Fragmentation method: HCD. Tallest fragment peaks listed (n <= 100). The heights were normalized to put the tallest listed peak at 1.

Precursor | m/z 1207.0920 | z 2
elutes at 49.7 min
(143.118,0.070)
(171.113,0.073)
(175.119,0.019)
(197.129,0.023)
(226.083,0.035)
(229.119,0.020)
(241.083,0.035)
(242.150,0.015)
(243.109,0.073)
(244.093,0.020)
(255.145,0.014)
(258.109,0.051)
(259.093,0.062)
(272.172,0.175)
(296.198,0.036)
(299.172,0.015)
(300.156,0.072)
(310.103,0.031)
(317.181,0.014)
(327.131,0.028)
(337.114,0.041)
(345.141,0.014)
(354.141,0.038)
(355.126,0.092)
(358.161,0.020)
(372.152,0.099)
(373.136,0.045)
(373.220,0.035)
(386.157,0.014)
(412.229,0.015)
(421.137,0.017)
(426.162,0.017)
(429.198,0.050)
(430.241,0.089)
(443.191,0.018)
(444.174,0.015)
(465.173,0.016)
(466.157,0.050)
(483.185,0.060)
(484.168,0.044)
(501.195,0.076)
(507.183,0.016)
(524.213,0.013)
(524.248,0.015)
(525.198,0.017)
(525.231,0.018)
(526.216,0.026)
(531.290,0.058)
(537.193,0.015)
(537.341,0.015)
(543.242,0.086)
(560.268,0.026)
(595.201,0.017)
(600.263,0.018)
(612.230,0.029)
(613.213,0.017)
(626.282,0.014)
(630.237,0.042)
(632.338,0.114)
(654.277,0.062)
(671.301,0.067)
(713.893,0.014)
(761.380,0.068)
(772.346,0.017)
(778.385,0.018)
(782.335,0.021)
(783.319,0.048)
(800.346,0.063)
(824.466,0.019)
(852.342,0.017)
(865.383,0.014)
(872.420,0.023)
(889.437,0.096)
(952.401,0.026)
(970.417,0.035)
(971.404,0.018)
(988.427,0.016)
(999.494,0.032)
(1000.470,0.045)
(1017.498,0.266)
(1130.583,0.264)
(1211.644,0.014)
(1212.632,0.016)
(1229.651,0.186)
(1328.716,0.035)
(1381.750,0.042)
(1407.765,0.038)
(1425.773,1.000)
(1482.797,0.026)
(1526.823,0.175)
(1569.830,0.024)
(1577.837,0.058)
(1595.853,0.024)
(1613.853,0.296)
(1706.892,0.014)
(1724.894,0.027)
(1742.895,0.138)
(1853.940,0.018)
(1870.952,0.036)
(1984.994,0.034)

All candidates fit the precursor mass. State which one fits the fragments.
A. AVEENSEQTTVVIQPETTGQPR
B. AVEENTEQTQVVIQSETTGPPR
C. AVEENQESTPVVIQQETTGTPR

C, AVEENQESTPVVIQQETTGTPR.

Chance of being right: 0.99
Peak labels:
- y13+, 1425.773
- y15+, 1613.853
- y9+, 1017.498
- y10+, 1130.583
- y11+, 1229.651
- y2+, 272.172
- y14+, 1526.823
- y16+, 1742.895
- y6+, 632.338
- int. ENQ, 372.152
- y8+, 889.437
- int. EEN-H2O, 355.126
- y4+, 430.241
- b5+, 543.242
- int. EENQ, 501.195
- int. NQ, 243.109
- b2+, 171.113
- b3+, 300.156
- a2+, 143.118
- y7+, 761.380
- b6+, 671.301
- b7+, 800.346
- b6-NH3+, 654.277
- int. EE, 259.093
- y5+, 531.290
- int. QE, 258.109
- b4+, 429.198
- b7-NH3+, 783.319
- y9-NH3+, 1000.470
- int. EEN, 373.136
- int. ENQ-H2O, 354.141
- y13-H2O+, 1407.765
- y17+, 1870.952
- int. PVV, 296.198
- y12+, 1328.716
- int. EE-H2O, 241.083
- int. EN-H2O, 226.083
- y3+, 373.220
- b9-H2O+, 970.417
- y18+, 1984.994
- y9-H2O+, 999.494
- int. QES-H2O, 327.131
- y16-H2O+, 1724.894
- b5-NH3+, 526.216
- y15-H2O+, 1595.853
- int. PV, 197.129
- y8-NH3+, 872.420
- b7-H2O+, 782.335
- int. EN, 244.093
- int. VEE, 358.161
- int. VE, 229.119
- y1+, 175.119
- b5-H2O+, 525.231
- b9-NH3+, 971.404
- y17-NH3+, 1853.940
- a7+, 772.346
- y11-NH3+, 1212.632
- b9+, 988.427
- int. IQ, 242.150
- y4-H2O+, 412.229
- int. PVVIQ, 537.341
- y11-H2O+, 1211.644
- int. QES, 345.141
- y2-NH3+, 255.145